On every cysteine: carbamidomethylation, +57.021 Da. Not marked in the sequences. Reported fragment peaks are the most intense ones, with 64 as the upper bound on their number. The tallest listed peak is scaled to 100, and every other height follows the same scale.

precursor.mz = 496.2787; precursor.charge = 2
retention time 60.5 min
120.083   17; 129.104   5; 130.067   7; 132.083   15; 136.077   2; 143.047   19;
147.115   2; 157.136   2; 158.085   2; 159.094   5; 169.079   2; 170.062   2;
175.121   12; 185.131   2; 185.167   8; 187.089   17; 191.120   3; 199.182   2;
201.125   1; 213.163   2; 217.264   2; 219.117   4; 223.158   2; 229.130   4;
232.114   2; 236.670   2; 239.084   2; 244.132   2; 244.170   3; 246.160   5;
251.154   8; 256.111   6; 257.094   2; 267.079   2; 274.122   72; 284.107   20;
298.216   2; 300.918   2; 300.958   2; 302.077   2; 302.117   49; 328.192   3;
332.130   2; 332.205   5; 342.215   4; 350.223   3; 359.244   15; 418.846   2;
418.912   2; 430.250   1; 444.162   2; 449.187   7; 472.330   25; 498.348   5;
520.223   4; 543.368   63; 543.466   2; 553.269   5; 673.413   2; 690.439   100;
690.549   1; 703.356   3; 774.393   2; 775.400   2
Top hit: DWFAIIAR (0.99)
Elemental formula: C48H70N12O11; Calculated mass: 990.5287 Da; Bonds covered: 6 of 7; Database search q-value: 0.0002; Neutral mass: 990.543 Da; Residues the ladder does not order: D1-W2
Peak identities:
  175.121 y(1) +R
  246.160 y(2) +A
  359.244 y(3) +I
  472.330 y(4) +I
  236.670 y(4)^2
  543.368 y(5) +A
  690.439 y(6) +F
  302.117 b(2) +DW
  449.187 b(3) +F
  520.223 b(4) +A
  229.130 y(2)-NH3
  342.215 y(3)-NH3
  673.413 y(6)-NH3
  430.250 y(7)-NH3^2
  284.107 b(2)-H2O
  274.122 a(2)
  157.136 internal AI-CO
  185.131 internal AI
  191.120 internal FA-CO
  219.117 internal FA
  298.216 internal AII
  120.083 immonium F
  159.094 immonium W

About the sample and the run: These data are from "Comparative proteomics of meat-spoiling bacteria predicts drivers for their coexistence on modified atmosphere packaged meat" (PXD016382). Experimental condition: material: bacterial cells; medium: meat simulation medium; time: exponential growth phase. The proteins had been digested by trypsin. Data were collected with HCD fragmentation on Q Exactive HF-X.